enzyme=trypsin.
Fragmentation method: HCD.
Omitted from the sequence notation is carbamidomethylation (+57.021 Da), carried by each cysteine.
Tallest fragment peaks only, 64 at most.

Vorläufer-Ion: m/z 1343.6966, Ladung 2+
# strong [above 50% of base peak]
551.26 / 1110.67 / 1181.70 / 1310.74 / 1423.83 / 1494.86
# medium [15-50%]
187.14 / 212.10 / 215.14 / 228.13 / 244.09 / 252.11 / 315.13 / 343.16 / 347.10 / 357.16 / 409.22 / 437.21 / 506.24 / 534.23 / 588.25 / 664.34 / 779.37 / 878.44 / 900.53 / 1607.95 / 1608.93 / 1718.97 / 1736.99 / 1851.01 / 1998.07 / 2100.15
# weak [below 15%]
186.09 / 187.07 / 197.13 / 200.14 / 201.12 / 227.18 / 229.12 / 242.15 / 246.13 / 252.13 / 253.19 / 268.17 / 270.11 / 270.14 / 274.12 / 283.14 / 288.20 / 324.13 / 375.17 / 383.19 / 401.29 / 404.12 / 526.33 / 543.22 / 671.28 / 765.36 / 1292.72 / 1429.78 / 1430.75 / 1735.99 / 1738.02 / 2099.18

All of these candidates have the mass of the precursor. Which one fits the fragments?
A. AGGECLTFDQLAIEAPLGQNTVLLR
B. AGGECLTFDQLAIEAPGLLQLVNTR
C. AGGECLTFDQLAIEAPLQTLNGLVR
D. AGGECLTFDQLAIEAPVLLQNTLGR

The answer is AGGECLTFDQLAIEAPLGQNTVLLR, option A. Matched b and y ions stand at 16 for A, 13 for B, 14 for C and 13 for D.

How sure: 0.99
Labelled peaks: 186.09 = b3 | 187.07 = GE internal | 187.14 = LT-CO internal | 197.13 = LT-H2O internal | 201.12 = TV internal | 215.14 = LT internal | 227.18 = LL internal | 242.15 = QL internal | 244.09 = DQ internal | 246.13 = CL-CO internal | 268.17 = PLG internal | 274.12 = CL internal | 288.20 = y2 | 315.13 = b4 | 347.10 = GEC internal | 357.16 = CLT-H2O internal | 375.17 = CLT internal | 401.29 = y3 | 404.12 = GGEC internal | 588.25 = b6 | 671.28 = b7-H2O | 900.53 = y8 | 1110.67 = y10 | 1181.70 = y11 | 1292.72 = y12-H2O | 1310.74 = y12 | 1423.83 = y13 | 1494.86 = y14 | 1607.95 = y15 | 1718.97 = y16-NH3 | 1735.99 = y16 | 1736.99 = y16 isotope | 1851.01 = y17 | 1998.07 = y18 | 2099.18 = y19